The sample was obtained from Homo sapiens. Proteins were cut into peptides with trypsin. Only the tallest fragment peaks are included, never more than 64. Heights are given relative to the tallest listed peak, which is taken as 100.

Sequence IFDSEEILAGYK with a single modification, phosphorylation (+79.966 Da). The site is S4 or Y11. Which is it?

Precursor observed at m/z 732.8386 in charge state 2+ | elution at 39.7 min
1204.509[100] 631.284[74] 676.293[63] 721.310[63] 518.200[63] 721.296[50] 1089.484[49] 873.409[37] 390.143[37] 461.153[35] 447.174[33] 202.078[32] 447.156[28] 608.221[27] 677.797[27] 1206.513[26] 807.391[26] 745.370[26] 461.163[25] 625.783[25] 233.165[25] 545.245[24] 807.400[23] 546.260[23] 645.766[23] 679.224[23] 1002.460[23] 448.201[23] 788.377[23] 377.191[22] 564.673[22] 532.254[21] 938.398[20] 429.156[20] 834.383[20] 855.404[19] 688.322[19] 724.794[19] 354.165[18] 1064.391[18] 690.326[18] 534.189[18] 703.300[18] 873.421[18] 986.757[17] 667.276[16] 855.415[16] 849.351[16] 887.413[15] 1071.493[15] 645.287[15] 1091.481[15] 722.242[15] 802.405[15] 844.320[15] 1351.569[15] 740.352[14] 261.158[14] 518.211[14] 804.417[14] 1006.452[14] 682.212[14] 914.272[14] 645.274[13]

Y11 fits y4 at 518.200, y5 at 631.284 and b6 at 721.310; the alternative, S4, fails to. Site = Y11; peptide = IFDSEEILAGY[Phospho]K.

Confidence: 99%
Peaks accounted for: 233.165 = a2, 261.158 = b2, 390.143 = y2, 447.156 = y3, 461.153 = int(DSEE), 518.200 = y4, 545.245 = y9(2+), 631.284 = y5, 676.293 = y11(2+), 703.300 = b6-H2O, 721.310 = b6, 834.383 = b7, 855.404 = y7-H2O, 873.409 = y7, 1002.460 = y8, 1089.484 = y9, 1204.509 = y10, 1351.569 = y11